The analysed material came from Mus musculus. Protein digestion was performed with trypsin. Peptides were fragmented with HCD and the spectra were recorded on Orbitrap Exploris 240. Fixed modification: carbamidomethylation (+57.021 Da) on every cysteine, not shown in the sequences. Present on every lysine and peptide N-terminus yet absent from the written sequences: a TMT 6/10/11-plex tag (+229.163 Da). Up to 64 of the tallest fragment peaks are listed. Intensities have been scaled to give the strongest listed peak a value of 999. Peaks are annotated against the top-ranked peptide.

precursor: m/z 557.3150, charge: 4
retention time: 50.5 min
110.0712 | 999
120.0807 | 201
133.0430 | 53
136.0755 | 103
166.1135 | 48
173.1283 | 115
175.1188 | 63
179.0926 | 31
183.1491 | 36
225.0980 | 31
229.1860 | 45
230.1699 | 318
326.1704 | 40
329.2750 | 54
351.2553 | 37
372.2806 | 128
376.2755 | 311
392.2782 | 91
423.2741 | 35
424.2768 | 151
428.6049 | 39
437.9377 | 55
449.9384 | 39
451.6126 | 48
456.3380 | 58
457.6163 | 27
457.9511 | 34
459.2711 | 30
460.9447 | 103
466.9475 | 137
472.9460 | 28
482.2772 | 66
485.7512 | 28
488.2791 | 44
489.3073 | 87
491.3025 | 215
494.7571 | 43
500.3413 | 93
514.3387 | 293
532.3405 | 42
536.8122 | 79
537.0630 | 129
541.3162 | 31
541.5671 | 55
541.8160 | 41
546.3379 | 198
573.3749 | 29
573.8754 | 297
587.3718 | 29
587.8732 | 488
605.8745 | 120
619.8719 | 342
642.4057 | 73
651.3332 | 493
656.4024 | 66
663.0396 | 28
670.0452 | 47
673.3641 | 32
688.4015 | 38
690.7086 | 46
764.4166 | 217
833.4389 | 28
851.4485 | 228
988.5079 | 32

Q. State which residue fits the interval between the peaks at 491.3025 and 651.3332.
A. The difference is 160.0307, which corresponds to cysteine (C) with carbamidomethylation, residue mass 160.0306.

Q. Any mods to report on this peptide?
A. Yes. Modification list: oxidation on M1.

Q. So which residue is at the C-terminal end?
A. That is lysine (K).

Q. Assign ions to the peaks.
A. 376.2755 [y1 +K]; 491.3025 [y2 +D]; 651.3332 [y3 +C]; 326.1704 [y3^2]; 764.4166 [y4 +L]; 851.4485 [y5 +S]; 988.5079 [y6 +H]; 494.7571 [y6^2]; 424.2768 [b3^2 +M[+15.9949]IK]; 546.3379 [b5^2 +PF]; 619.8719 [b6^2 +F]; 688.4015 [b7^2 +H]; 459.2711 [b7^3]; 488.2791 [b8^3 +S]; 833.4389 [y5-H2O]; 485.7512 [y6-H2O^2]; 541.3162 [p-CH4SO^4]; 225.0980 [internal-HS]; 110.0712 [immonium H]; 120.0807 [immonium F]; 133.0430 [immonium C(cam)]; 230.1699 [whole tag]; 541.5671 [p-CH4SO^4+i]; 541.8160 [p-CH4SO^4+2i]

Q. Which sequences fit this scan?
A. M[+15.9949]IKPFFHSLCDK - 99%

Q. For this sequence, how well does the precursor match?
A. The calculated m/z comes out at 557.3150, for an error of 0.0 ppm.

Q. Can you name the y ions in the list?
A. y1, y2, y3, y4, y5 and y6.